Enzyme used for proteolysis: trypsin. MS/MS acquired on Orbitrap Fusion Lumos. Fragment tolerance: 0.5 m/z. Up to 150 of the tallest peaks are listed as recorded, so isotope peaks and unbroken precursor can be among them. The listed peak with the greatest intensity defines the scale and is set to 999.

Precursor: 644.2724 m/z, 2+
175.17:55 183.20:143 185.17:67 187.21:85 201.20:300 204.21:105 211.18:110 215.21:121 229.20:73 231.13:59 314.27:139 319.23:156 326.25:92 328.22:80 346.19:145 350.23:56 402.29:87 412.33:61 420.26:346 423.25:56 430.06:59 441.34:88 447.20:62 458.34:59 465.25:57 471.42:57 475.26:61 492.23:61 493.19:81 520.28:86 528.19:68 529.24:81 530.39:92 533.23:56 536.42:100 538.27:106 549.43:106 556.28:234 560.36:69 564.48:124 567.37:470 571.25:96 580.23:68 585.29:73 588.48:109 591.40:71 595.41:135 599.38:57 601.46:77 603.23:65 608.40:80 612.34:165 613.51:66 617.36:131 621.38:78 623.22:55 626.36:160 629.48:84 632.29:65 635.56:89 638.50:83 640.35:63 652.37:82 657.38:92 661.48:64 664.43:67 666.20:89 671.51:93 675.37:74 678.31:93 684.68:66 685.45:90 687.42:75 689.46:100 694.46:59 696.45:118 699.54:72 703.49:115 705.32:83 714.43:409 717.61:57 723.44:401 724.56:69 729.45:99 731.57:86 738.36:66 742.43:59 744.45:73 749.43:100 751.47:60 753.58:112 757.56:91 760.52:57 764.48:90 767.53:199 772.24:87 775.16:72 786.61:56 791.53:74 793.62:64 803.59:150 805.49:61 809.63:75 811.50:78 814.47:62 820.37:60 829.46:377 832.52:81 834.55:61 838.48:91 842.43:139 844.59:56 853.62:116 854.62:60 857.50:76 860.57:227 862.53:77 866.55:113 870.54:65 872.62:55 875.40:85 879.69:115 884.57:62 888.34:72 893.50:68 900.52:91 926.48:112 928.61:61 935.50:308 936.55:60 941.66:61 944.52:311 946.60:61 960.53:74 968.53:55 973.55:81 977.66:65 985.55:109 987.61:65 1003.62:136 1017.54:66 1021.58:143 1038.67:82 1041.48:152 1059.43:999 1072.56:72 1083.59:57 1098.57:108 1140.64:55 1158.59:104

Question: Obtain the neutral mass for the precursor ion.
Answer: 1286.530 Da, found by subtracting 1.00728 from the m/z and multiplying the difference by 2.

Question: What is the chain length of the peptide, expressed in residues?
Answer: It contains 11 residues.

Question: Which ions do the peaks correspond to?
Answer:
y2: 204.21
y3: 319.23
y4: 420.26
y5: 567.37
y6: 714.43
y7: 829.46
y8: 944.52
y9: 1059.43
y9++: 530.39
y10: 1158.59
b2: 229.20
y2-NH3: 187.21
y4-H2O: 402.29
y6-H2O: 696.45
y7-H2O: 811.50
y8-H2O: 926.48
y9-H2O: 1041.48
y10-H2O: 1140.64
b2-H2O: 211.18
b3-H2O: 326.25
b5-H2O: 556.28
a2: 201.20
p-H2O++: 635.56

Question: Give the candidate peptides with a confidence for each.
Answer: EVDDDFFTDGK [almost certain, 99%]

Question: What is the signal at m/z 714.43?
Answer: m/z: 714.43 | Ion: y6 | Description: the last 6 residues (FFTDGK), charge 1+

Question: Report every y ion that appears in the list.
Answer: y2, y3, y4, y5, y6, y7, y8, y9 and y10.

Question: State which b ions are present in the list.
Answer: b2.

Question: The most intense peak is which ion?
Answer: The annotation at m/z 1059.43 is y9, which stands for the last 9 residues (DDDFFTDGK), charge 1+.